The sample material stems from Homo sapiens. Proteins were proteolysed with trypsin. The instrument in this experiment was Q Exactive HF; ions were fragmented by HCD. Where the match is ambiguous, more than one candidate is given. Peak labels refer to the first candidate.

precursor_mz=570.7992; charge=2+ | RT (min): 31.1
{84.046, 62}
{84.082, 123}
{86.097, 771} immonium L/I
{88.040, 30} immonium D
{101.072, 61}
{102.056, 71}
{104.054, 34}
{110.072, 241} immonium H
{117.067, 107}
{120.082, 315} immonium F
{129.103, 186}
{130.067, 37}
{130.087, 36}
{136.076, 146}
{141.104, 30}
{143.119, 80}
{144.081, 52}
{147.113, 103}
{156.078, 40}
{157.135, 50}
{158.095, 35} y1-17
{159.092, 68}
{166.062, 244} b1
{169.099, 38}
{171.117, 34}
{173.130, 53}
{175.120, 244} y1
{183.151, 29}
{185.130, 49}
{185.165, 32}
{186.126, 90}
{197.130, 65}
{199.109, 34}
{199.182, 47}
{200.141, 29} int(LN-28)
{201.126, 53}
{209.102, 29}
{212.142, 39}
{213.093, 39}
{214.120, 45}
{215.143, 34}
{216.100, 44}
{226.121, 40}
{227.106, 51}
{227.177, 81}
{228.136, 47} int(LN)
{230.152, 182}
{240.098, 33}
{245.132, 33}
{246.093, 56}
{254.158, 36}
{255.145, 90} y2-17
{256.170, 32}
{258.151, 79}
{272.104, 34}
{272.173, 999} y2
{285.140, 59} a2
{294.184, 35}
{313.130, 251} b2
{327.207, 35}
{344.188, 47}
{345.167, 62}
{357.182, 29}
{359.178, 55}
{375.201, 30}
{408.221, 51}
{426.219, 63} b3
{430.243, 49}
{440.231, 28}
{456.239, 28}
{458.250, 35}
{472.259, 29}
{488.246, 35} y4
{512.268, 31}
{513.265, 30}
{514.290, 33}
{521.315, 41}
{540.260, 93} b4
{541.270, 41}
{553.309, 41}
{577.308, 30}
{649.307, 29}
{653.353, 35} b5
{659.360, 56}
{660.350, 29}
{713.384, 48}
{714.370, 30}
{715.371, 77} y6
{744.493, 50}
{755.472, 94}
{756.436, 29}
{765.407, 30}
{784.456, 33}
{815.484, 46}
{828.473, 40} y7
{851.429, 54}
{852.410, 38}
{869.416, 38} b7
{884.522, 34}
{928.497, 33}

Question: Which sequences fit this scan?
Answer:
1) (fo)-HFLNITDPR | 0.85